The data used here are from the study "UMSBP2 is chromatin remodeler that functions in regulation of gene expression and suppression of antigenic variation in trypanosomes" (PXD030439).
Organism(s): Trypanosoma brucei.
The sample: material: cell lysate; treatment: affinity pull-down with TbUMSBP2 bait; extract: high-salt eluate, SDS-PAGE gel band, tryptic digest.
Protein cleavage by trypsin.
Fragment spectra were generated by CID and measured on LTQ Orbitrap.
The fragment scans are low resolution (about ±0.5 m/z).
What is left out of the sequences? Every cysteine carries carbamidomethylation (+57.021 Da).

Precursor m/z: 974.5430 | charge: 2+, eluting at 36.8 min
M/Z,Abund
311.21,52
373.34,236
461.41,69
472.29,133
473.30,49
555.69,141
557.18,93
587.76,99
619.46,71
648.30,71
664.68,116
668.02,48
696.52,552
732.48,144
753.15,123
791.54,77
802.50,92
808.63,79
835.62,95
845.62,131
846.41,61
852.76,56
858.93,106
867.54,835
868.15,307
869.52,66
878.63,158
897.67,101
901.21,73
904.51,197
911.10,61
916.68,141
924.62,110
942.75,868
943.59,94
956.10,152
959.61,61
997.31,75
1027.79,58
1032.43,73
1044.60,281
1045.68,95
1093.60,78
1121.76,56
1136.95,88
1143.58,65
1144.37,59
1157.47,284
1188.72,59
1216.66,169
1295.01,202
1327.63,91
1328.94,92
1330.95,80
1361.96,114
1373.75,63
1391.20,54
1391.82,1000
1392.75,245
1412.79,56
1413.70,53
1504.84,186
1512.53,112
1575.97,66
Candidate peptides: {"VDTQLPHIQALLM[Oxidation]VPTR": "99%"}
Formula: C86H146N24O25S | Mass error: +5.3 ppm | Backbone bonds with an ion: 11 of 16 | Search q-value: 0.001 | Protein: Probable eukaryotic initiation factor 4A (Tb10.70.3290, Q38BK1) | Protein positions: 93-109 | Taxon: Trypanosoma brucei | Measured neutral mass: 1947.071 Da | Residues the ladder does not order: V1-D2, T3-Q4, P6-H7, P15-R17
Ion assignments:
1391.82: y12
867.54: y15++
696.52: y12++
1044.60: y9
1392.75: y12 isotope
373.34: y3
904.51: b8
1504.84: y13
1216.66: b11
732.48: y6
916.68: y8
472.29: y4
845.62: y7
753.15: y13++
1045.68: y9 isotope
557.18: b5
791.54: b7
1032.43: b9
619.46: y5
1575.97: b14
1373.75: y12-H2O
1188.72: a11
473.30: y4 isotope